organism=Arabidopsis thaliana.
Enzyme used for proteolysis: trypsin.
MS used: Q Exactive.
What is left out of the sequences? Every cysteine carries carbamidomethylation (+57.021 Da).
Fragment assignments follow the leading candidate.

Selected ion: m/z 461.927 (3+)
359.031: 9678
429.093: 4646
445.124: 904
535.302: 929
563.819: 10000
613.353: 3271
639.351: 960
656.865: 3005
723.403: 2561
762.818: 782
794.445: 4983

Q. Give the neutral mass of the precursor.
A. 1382.759 Da, i.e. (m/z − 1.00728) × 3.

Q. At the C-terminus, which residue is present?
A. Lysine, symbol K.

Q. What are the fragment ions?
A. 723.403 y6; 794.445 y7; 535.302 y9²⁺; 563.819 y10²⁺; 613.353 y11²⁺; 656.865 y12²⁺

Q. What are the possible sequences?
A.
1. ASVGFKAGVKEYK: 0.99

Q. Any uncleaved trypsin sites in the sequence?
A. The missed-cleavage count is 2, with no cut after K6 and K10.

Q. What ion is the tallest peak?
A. For m/z 563.819, the assignment is y10²⁺: the last 10 residues (GFKAGVKEYK), charge 2+.

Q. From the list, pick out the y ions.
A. y6, y7, y9, y10, y11 and y12.